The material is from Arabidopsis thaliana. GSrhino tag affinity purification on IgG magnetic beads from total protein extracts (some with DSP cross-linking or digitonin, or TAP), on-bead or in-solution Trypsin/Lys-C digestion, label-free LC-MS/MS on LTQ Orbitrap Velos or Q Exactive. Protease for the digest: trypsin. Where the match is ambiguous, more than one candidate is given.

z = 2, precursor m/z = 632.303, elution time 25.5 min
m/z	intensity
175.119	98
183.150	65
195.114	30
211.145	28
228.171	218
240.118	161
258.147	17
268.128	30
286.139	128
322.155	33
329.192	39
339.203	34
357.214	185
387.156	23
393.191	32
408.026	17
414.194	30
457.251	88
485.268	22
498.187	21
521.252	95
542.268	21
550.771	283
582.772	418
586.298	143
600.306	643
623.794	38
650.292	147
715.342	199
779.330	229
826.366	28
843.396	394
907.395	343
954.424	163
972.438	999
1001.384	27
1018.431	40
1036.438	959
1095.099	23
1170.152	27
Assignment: VKEQEEQAM[Oxidation]R, probability 99%
Mods: oxidation on M9
Source protein: (thale cress) hypothetical protein (At3g52220, A0A384L4L6)
Protein positions: 72-81
Species: Arabidopsis thaliana
Measured neutral mass: 1262.591 Da
Order not fixed by the main ion series: none
Peak annotations:
ion	m/z
y1	175.119
y2	322.155
y3	393.191
y4	521.252
y5	650.292
y6	779.330
y7	907.395
y8	1036.438
y9^2	582.772
b2	228.171
b3	357.214
b4	485.268
y3-CH4SO	329.192
y4-CH4SO	457.251
y5-CH4SO	586.298
y6-CH4SO	715.342
y7-CH4SO	843.396
y8-CH4SO	972.438
y8-H2O	1018.431
y9-CH4SO^2	550.771
b2-NH3	211.145
b3-H2O	339.203
p-CH4SO^2	600.306
p-NH3^2	623.794
KE internal	258.147